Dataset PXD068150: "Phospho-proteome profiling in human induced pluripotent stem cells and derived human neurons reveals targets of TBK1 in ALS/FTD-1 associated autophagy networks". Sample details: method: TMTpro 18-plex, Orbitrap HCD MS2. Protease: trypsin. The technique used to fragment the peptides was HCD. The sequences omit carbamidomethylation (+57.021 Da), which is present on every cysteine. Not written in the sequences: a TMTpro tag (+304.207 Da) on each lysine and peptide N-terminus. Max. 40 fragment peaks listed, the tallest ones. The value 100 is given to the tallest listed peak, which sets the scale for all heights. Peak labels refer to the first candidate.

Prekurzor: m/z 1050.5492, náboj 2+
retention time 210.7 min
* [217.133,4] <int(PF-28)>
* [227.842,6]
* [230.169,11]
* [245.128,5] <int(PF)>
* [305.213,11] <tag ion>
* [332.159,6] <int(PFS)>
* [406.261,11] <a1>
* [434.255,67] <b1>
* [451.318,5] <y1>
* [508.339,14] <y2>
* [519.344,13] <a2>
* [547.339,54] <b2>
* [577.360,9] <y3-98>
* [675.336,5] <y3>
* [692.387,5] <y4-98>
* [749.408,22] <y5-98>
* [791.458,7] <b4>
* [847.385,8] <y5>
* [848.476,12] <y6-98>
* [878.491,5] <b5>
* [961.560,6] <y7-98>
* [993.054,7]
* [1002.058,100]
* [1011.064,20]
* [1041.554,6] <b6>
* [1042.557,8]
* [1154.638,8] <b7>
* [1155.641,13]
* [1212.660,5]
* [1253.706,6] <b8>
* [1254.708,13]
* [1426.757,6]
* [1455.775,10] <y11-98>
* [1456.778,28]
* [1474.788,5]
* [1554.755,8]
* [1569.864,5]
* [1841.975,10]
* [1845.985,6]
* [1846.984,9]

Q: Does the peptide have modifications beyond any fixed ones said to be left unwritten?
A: Yes, it carries phosphorylation on S11.

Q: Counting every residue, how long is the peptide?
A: 13 amino acid residues.

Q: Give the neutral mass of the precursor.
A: Mass (neutral) 2099.084 Da, computed as (m/z − 1.00728) × 2.

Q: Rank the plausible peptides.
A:
1. EIPFSYLVGDS(ph)GK, 99%

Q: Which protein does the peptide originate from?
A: LINE-1 type transposase domain-containing protein 1 (L1TD1, Q5T7N2), residues 508 to 520.

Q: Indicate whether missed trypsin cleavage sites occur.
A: There are none.

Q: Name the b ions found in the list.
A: b1, b2, b4, b5, b6, b7 and b8.

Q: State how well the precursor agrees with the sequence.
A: +0.1 ppm, based on a calculated m/z of 1050.5491.